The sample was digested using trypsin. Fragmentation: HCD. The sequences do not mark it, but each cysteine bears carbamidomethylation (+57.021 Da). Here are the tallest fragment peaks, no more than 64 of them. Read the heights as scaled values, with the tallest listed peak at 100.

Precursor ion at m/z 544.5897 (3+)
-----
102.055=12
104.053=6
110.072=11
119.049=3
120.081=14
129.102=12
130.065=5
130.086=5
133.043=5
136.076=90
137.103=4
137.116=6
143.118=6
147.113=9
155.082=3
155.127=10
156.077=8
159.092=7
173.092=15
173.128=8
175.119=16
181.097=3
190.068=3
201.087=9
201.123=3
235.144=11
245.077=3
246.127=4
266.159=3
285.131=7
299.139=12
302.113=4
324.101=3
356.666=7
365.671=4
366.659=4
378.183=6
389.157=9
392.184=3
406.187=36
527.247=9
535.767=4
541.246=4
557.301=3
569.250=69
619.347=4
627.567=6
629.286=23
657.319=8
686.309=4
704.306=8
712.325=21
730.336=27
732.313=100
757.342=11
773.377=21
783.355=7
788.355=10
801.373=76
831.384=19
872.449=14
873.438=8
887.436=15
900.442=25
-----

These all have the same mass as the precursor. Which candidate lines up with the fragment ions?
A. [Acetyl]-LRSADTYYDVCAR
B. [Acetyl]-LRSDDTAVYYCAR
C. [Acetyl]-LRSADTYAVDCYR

B
Matched b and y ions by option: 4 for A, 12 for B and 3 for C.

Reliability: firm
Marked peaks: 175.119 = y1, 406.187 = y3, 569.250 = y4, 285.131 = y4^2, 732.313 = y5, 366.659 = y5^2, 831.384 = y6, 629.286 = b5, 730.336 = b6, 365.671 = b6^2, 801.373 = b7, 900.442 = b8, 389.157 = y3-17, 712.325 = b6-18, 356.666 = b6-18^2, 783.355 = b7-18, 392.184 = b7-18^2, 773.377 = a7, 872.449 = a8, 155.082 = int. TA-18, 173.092 = int. TA, 324.101 = int. YC, 133.043 = imm(C(cam)), 136.076 = imm(Y)